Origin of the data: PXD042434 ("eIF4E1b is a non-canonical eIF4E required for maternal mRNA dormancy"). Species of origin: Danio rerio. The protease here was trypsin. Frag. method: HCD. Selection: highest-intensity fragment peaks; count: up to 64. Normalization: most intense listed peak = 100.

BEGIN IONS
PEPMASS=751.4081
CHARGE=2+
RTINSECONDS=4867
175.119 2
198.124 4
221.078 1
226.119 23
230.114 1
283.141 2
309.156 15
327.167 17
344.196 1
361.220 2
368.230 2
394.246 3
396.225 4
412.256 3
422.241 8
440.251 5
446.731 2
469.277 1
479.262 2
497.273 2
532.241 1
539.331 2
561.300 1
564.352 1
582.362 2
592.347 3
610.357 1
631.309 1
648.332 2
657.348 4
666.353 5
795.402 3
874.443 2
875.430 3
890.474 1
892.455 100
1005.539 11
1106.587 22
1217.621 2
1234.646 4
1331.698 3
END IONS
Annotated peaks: y1 +R = 175.119; y3 +VS = 361.220; y5 +AE = 561.300; y6 +S = 648.332; y7 +F = 795.402; y8 +P = 892.455; y8^2 = 446.731; y9 +I = 1005.539; y10 +T = 1106.587; y11 +Q = 1234.646; y12 +P = 1331.698; y12^2 = 666.353; b4 = 396.225; b5 +T = 497.273; b6 +I = 610.357; y3-17 = 344.196; y6-17 = 631.309; y8-18 = 874.443; y8-17 = 875.430; y11-17 = 1217.621; y12-18^2 = 657.348; b5-18 = 479.262; b6-18 = 592.347; a4 = 368.230; a5 = 469.277; a6 = 582.362; int(PQ-28) = 198.124; int(PQ) = 226.119; int(QT) = 230.114; int(PQT-18) = 309.156; int(PQT) = 327.167; int(LPQT) = 440.251; int(PFSAE) = 532.241
Putative IDs:
1. GLPQTIPFSAEVSR (99%)
Modified residues: none
Elemental formula: C67H108N18O21
Theoretical neutral mass: 1500.7936 Da
Matched intensity: 92%
Bonds covered: 10 of 13
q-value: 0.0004